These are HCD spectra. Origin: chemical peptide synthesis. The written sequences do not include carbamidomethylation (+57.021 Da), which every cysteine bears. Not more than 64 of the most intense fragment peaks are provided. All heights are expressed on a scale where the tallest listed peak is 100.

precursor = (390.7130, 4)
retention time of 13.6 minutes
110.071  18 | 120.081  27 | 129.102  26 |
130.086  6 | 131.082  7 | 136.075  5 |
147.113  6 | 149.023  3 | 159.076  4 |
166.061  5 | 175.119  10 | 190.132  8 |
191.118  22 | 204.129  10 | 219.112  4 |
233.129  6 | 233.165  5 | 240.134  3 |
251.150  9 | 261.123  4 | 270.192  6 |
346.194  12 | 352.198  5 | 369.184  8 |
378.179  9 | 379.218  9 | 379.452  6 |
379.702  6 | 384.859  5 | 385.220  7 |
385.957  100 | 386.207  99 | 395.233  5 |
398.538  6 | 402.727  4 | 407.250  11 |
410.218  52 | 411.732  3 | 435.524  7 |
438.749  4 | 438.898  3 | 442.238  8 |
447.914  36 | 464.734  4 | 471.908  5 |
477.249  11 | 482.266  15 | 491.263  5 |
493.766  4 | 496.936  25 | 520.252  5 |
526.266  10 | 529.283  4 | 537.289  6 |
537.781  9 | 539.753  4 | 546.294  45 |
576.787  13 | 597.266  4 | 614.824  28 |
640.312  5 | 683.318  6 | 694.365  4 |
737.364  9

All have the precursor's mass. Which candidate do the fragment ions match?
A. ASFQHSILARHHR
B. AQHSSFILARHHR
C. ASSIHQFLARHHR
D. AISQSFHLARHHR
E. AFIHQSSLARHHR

E, which is AFIHQSSLARHHR. Matched b and y fragment ions: 4 for A, 3 for B, 4 for C, 4 for D and 10 for E.

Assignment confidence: secure, 99%
Peak identities:
110.071 imm. H
120.081 imm. F
175.119 y1
191.118 a2
219.112 b2
251.150 int. IH
386.207 p-H2O 4+
395.233 y6 2+
410.218 y10 3+
438.749 y7 2+
447.914 y11 3+
482.266 y8 2+
496.936 y12 3+
537.289 y9-H2O 2+
537.781 y9-NH3 2+
546.294 y9 2+
614.824 y10 2+